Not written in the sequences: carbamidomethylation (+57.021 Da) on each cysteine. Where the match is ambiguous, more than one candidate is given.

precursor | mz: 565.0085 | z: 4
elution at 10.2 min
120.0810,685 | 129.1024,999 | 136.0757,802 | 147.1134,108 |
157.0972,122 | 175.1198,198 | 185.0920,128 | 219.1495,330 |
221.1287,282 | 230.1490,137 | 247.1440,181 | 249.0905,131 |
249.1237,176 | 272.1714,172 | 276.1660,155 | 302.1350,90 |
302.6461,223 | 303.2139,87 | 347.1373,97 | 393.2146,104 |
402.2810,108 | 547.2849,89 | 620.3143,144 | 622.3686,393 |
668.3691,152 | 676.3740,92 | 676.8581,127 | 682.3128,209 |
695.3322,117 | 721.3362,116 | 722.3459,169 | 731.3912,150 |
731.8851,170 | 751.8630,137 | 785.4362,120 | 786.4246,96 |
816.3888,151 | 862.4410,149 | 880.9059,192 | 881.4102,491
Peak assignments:
mz,ion
147.11,y1
303.21,y2
402.28,y3
622.37,y5
785.44,y6
393.21,y6(2+)
751.86,y12(2+)
816.39,y13(2+)
880.91,y14(2+)
249.09,b2
129.10,y1-18
185.09,b2-64
120.08,Imm-F
136.08,Imm-Y
Interpretation: M(ox)TTFEESERESEYGYVRK, probability 0.99
Molecular formula: C96H145N25O36S | Calculated monoisotopic mass: 2256.0005 Da | Mass error: +2.0 ppm | Share of listed intensity explained: 48% | Backbone bonds with an ion: 9 of 17 | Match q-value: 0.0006 | From protein: V-type proton ATPase catalytic subunit A (LOC100842214, I1GVU2) | Location: 7-24 | Precursor neutral mass: 2256.005 Da | Residues whose order the peaks leave open: M1-T2, T3-F4, S7-E12, G14-Y15

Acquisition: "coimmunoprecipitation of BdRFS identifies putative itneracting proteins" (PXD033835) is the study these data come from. Organism: Brachypodium distachyon. Co-IP eluates run briefly on 12.5% SDS-PAGE, excised as single band, reduced, alkylated, in-gel trypsin digested; nanoLC on C18 PepMap 25 cm, 30 min gradient; Q Exactive HF-X top-15 DDA with HCD. Sample details: material: leaf; health: healthy; extract: co-immunoprecipitation eluate, in-gel trypsin digest. The peptides come from proteins digested with trypsin. Fragmentation type: HCD.